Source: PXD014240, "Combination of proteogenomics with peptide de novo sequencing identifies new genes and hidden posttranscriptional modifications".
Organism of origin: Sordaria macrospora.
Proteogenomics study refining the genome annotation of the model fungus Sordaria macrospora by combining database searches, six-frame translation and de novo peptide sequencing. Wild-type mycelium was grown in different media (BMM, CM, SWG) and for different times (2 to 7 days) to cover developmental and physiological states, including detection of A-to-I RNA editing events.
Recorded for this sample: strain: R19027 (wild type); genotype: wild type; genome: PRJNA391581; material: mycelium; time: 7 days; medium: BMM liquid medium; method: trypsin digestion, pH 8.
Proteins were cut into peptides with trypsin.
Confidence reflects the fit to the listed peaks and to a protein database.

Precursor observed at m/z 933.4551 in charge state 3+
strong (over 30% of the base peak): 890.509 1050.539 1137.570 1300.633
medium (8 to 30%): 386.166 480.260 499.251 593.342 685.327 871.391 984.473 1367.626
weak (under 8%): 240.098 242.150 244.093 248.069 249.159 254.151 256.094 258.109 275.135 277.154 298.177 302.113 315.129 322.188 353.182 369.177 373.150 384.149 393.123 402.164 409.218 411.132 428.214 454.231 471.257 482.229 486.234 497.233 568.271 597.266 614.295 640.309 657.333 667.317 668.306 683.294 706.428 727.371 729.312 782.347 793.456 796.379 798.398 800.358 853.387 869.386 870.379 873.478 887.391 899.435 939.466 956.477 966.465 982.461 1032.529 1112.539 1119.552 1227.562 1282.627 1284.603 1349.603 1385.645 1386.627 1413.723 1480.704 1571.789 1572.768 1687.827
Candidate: AGEQIWDAIQDGTIYSC[Carbamidomethyl]PSLLASFR (prob. 0.99)
Calculated mass: 2797.3381 Da | Mass error: +1.9 ppm | Cleavages seen: 21 of 24 | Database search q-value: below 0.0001 | Measured neutral mass: 2797.343 Da | Residues whose order the peaks leave open: A1-E3, F24-R25
Assignments:
y2 322.188
y3 409.218
y4 480.260
y5 593.342
y6 706.428
y7 793.456
y8 890.509
y9 1050.539
y10 1137.570
y11 1300.633
y12 1413.723
y14 1571.789
b3 258.109
b4 386.166
b5 499.251
b6 685.327
b7 800.358
b8 871.391
b9 984.473
b10 1112.539
b11 1227.562
b12 1284.603
b13 1385.645
y8-NH3 873.478
y9-H2O 1032.529
y10-H2O 1119.552
y11-H2O 1282.627
y16-NH3++ 899.435
b3-H2O 240.098
b5-NH3 482.229
b6-H2O 667.317
b6-NH3 668.306
b7-H2O 782.347
b8-H2O 853.387
b9-H2O 966.465
b13-H2O 1367.626
b14-H2O 1480.704
a5 471.257
a6 657.333
internal QI 242.150
internal QD 244.093
internal SC[Carbamidomethyl] 248.069
internal IY-CO 249.159
internal IY 277.154
internal PSL 298.177
internal WD 302.113
internal GEQ 315.129
internal WDA 373.150
internal YSC[Carbamidomethyl]-H2O 393.123
internal QDGT 402.164
internal YSC[Carbamidomethyl] 411.132
internal GEQI 428.214
internal IWDA 486.234